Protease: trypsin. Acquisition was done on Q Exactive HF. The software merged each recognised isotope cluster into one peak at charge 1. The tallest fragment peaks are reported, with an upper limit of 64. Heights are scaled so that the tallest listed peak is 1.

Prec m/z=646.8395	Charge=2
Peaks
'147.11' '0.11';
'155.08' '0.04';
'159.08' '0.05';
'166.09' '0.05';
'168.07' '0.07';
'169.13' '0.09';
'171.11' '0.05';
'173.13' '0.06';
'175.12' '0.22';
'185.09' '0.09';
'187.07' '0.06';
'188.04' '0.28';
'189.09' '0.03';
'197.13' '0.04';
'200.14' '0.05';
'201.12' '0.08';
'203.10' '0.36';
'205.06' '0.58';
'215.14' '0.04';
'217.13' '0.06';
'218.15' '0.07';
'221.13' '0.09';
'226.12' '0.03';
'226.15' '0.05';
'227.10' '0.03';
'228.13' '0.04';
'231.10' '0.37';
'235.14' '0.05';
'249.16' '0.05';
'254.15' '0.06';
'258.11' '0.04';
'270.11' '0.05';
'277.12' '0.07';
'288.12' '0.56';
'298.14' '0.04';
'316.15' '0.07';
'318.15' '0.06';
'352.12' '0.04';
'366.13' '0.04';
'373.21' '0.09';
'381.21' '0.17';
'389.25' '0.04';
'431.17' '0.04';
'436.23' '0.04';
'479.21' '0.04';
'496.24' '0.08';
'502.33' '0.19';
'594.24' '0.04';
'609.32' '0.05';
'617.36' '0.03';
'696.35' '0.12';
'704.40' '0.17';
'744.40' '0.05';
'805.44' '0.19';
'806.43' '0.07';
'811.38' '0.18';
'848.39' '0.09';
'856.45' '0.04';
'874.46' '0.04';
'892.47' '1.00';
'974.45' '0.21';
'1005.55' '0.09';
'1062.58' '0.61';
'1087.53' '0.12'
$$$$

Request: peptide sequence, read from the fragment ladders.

The uncharged mass of the precursor at m/z 646.8395 (2+) is 1291.664 Da.

From the C-terminus, the y series, with water plus one proton (19.018) as its origin:
y1 175.12: +156.10 = R
y3 389.25: +214.13 = a gap (could be L/I + T, in either order)
y4 502.33: +113.08 = L/I
y5 617.36: +115.03 = D
y6 704.40: +87.04 = S
y7 805.44: +101.04 = T
y8 892.47: +87.03 = S
y9 1005.55: +113.08 = L/I
y10 1062.58: +57.03 = G
Intact peptide (MH+) less the final y ion: 230.09 = a gap (could be E + T, or M + V, in either order)

b ions: N-terminus first, starting mass one proton (1.007):
b2 231.10: +230.09 = a gap (could be E + T, or M + V, in either order)
b3 288.12: +57.02 = G

Sequence with mass gaps: [230.09 Da]GLSTSDL[214.13 Da]R. L = Leu or Ile.

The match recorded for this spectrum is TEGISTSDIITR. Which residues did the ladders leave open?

230.09: TE, 230.090 by calculation
214.13: IT, 214.132 by calculation
The whole peptide comes to 1291.662 Da, against 1291.664 measured.

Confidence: 99%
Fragment assignments: y1 (175.12) | y3 (389.25) | y4 (502.33) | y5 (617.36) | y6 (704.40) | y7 (805.44) | y8 (892.47) | y9 (1005.55) | y10 (1062.58) | b2 (231.10) | b3 (288.12) | y8-H2O (874.46) | b3-H2O (270.11) | a2 (203.10) | int. EG-CO (159.08) | int. GI (171.11) | int. IS-CO (173.13) | int. EG (187.07) | int. ST (189.09) | int. IT-H2O (197.13) | int. IS (201.12) | int. IT (215.14) | int. SDI-H2O (298.14) | int. SDI (316.15)